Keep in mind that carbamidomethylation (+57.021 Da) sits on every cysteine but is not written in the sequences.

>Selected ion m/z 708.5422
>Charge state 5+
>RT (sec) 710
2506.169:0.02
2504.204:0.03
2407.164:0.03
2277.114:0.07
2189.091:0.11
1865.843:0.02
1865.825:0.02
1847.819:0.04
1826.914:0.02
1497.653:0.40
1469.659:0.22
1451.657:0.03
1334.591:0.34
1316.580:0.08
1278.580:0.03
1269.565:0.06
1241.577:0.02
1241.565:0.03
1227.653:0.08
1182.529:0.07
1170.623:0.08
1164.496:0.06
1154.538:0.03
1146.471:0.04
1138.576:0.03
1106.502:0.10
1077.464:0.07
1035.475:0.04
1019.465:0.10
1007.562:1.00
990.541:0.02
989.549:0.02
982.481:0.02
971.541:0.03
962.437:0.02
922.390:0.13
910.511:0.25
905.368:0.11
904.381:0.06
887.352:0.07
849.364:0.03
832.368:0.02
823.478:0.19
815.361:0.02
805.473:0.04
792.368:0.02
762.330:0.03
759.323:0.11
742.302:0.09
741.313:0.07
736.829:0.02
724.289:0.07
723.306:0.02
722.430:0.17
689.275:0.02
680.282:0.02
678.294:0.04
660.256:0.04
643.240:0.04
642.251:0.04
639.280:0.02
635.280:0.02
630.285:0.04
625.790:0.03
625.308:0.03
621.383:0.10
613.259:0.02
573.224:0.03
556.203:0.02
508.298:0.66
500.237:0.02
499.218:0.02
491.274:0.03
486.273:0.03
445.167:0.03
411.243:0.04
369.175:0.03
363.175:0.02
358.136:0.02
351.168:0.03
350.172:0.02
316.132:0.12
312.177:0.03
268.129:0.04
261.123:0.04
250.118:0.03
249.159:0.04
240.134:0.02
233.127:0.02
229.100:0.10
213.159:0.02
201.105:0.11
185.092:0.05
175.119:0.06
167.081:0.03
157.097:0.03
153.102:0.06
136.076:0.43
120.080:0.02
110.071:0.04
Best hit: AGDNSQSVYIPMSPGAHHFDSLGYPSTTLPVHR (confident, 99%)
Chemical formula: C156H232N44O49S
Precursor error: +0.3 ppm
Matched intensity: 63%
Backbone bonds with an ion: 23 of 32
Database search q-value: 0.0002
Stretches of unproven order: A1-N4, P14-A16, H18-L22
Fragment annotation:
110.071 immonium H
120.080 immonium F
136.076 immonium Y
157.097 int. SP-CO
167.081 int. SP-H2O
175.119 y1
185.092 int. SP
201.105 int. PM-CO
229.100 int. PM
233.127 int. YP-CO
261.123 int. YP
312.177 y2
316.132 int. PMS
350.172 int. SVY
358.136 b4
363.175 int. PGAH
411.243 y3
445.167 b5
491.274 y4-NH3
500.237 int. PGAHH
508.298 y4
556.203 b6-NH3
573.224 b6
621.383 y5
642.251 b7-H2O
660.256 b7
722.430 y6
741.313 b8-H2O
742.302 b8-NH3
759.323 b8
805.473 y7-H2O
823.478 y7
904.381 b9-H2O
905.368 b9-NH3
910.511 y8
922.390 b9
982.481 y17^2+
989.549 y9-H2O
990.541 y9-NH3
1007.562 y9
1035.475 b10
1138.576 y21^2+
1170.623 y10
1227.653 y11
1826.914 y16
2189.091 y20
2407.164 y22
2504.204 y23

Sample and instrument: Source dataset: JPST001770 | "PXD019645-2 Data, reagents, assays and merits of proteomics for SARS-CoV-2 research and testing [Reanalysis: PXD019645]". Cell line proteomes, deep-scale with peptide fractionation; LC-MS/MS on an Orbitrap Fusion Lumos; reanalysed with MaxQuant. The protease used was trypsin. Instrument used: Orbitrap Fusion Lumos.